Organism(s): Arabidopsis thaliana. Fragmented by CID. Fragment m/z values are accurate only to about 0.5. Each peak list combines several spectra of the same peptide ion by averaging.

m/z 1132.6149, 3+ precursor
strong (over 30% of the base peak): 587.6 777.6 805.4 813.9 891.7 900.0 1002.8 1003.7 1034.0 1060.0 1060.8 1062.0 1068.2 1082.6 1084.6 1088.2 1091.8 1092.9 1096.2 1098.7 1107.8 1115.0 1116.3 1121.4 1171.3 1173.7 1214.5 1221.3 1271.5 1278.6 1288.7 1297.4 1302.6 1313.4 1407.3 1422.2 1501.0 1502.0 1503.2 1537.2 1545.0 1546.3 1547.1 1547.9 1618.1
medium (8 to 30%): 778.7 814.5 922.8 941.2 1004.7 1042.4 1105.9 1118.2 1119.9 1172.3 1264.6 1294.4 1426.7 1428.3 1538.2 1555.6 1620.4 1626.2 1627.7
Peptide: (itraq8)-SSSSAC(cam)GSADVLEALGVVLDLGPEGIK(itraq8)R, probability 0.90
Modifications: an iTRAQ 8-plex tag on the N-terminus, carbamidomethylation on C6 and an iTRAQ 8-plex tag on K27 | Chemical formula: C131[13C]14H247N39[15N]2O49S | Theoretical neutral mass: 3394.8227 Da | Share of listed intensity explained: 24% | Backbone bonds with an ion: 11 of 27 | Source protein: Anthranilate phosphoribosyltransferase, chloroplastic (PAT1, Q02166) | Order not fixed by the main ion series: S1-A5, C6-D10, E13-A14, L15-V17, V18-L19, P23-E24, G25-R28
Assignments:
y4: 777.6
y6: 1003.7
y7: 1060.8
y8: 1173.7
y9: 1288.7
y11: 1501.0
y17^2: 1042.4
y18^2: 1091.8
y23^3: 891.7
b10: 1214.5
b12: 1426.7
b14^2: 813.9
y4 M+1: 778.7
y6 M+1: 1004.7